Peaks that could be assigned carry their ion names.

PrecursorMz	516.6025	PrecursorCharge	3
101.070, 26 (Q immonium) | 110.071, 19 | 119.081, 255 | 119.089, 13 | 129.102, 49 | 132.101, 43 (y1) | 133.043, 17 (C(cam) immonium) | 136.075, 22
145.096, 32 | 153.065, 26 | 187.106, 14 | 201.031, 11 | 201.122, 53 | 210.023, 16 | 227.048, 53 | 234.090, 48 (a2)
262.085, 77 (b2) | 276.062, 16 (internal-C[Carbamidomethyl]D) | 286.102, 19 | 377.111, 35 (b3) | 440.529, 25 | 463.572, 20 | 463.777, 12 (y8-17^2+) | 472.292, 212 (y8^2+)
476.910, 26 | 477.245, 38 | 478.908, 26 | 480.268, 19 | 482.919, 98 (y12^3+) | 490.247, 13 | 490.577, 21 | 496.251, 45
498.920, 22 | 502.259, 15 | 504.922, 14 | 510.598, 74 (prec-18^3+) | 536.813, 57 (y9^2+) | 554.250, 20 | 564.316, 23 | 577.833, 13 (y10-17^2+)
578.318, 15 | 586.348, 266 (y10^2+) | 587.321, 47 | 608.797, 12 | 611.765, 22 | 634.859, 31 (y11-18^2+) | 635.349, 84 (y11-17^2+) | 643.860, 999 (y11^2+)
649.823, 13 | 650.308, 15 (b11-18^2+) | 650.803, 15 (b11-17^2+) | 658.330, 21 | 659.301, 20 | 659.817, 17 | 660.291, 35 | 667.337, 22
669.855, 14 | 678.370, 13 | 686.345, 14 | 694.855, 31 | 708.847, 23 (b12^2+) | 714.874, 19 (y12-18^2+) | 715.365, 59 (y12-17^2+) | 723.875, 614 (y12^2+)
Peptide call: TC[Carbamidomethyl]DVEKRSRGQVL [0.99]
Calculated monoisotopic mass: 1546.7886 Da
Share of listed intensity explained: 70%
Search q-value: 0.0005
Protein: Band 4.1-like protein 3 (EPB41L3, Q9Y2J2)
Position in protein: 123-135
Precursor neutral mass: 1546.786 Da
Order not fixed by the main ion series: K6-V12

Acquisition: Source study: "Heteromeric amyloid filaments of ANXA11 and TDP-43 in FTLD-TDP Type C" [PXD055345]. The sample derives from Homo sapiens. The sample: material: prefrontal cortex, sarkosyl-insoluble filament extract; clinical group: FTLD-TDP type C; extract: sarkosyl-insoluble, chymotrypsin digest; fraction: 2. enzyme=chymotrypsin. Acquisition details: instrument Q Exactive Plus, fragmentation HCD.